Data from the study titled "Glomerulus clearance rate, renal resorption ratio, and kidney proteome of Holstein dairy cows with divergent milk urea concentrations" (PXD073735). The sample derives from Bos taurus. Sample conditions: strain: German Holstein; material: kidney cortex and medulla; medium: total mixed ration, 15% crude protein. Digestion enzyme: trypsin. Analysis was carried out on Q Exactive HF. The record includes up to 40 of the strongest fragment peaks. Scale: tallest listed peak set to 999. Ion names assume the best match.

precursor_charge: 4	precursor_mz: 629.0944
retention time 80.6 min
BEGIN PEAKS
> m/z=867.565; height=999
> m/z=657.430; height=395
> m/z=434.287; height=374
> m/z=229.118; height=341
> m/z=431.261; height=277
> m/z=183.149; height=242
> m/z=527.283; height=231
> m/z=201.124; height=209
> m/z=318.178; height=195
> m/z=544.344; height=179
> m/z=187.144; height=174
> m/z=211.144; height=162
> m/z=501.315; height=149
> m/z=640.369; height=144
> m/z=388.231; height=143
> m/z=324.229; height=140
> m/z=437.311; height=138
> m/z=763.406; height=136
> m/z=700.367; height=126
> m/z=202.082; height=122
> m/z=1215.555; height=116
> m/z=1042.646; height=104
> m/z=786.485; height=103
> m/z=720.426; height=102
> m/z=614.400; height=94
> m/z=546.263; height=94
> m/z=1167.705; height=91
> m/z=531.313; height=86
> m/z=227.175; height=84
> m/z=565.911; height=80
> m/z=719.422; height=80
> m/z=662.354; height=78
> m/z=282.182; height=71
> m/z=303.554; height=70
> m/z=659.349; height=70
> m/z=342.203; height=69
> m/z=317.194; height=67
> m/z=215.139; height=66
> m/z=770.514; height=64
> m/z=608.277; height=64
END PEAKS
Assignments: y3 at 318.178, y4 at 431.261, y5 at 544.344, y6 at 657.430, y7 at 770.514, y8 at 867.565, y8++ at 434.287, y11 at 1167.705, b2 at 229.118, b3 at 342.203, b5 at 527.283, b6 at 640.369, b11-H2O at 1215.555, a2 at 201.124, int PI-CO at 183.149, int TI-CO at 187.144, int SN at 202.082, int PI at 211.144, int TI at 215.139, int IL at 227.175, int PIL at 324.229, int PILI at 437.311
Candidate peptides: {"VELNALM(+15.99)TDETISNVPILILGNK": "confident"}
Mods: oxidation on M7; Chemical formula: C110H189N27O37S; Error: +1.1 ppm; Explained intensity: 74%; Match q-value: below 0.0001; Taxon: Bos taurus